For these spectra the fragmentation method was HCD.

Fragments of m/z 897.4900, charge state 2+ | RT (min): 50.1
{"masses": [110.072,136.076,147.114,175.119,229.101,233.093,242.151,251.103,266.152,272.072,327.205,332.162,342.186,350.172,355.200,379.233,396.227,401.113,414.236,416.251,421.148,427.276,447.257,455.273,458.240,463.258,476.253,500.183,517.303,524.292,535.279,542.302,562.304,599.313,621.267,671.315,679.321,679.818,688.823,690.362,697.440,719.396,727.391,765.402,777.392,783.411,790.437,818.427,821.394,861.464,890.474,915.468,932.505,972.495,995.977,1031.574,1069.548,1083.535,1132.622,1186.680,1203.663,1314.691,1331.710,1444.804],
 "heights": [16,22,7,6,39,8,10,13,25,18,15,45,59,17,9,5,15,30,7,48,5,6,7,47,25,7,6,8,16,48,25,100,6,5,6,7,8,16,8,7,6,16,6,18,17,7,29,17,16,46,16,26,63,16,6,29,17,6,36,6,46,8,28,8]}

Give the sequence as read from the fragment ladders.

A neutral mass of 1792.965 Da follows from the precursor at m/z 897.4900 with charge 2+.

In the y series, reading runs from the C-terminus and begins at water plus a proton (19.018):
y1 147.114: +128.096 = K
y? 416.251: +269.137 = an unresolved gap
y? 517.303: +101.052 = T
y? 719.396: +202.093 = a gap that fits A + M, or T + T (order open)
y? 790.437: +71.041 = A
y? 861.464: +71.027 = A
y? 932.505: +71.041 = A
y? 1031.574: +99.069 = V
y? 1132.622: +101.048 = T
y? 1203.663: +71.041 = A
y? 1331.710: +128.047 = Q
y? 1444.804: +113.094 = L/I
Delta (MH+ - last y): 349.17 = an unresolved gap

b ladder as read from the N-terminus, with a proton (1.007) as the base:
b2 251.103: +250.096 = a gap that fits S + Y (order open)
b3 350.172: +99.069 = V
b4 463.258: +113.086 = L/I

These steps get as far as {250.096}VLQATVAAA{202.093}T{269.137}K, leaving the gaps open. Read L as L or I.

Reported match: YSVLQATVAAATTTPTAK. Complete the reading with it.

250.096 = YS (calculated 250.095)
202.093 = TT (calculated 202.095)
269.137 = PTA (calculated 269.138)
Calculated mass 1792.957 Da; observed 1792.965 Da.

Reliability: 0.99
Annotation:
147.114	y1
416.251	y4
517.303	y5
719.396	y7
790.437	y8
861.464	y9
932.505	y10
1031.574	y11
1132.622	y12
1203.663	y13
1331.710	y14
1444.804	y15
251.103	b2
350.172	b3
463.258	b4
915.468	y10-NH3
458.240	y10-NH3++
1314.691	y14-NH3
233.093	b2-H2O
332.162	b3-H2O
242.151	int. LQ
414.236	int. LQAT
136.076	immonium Y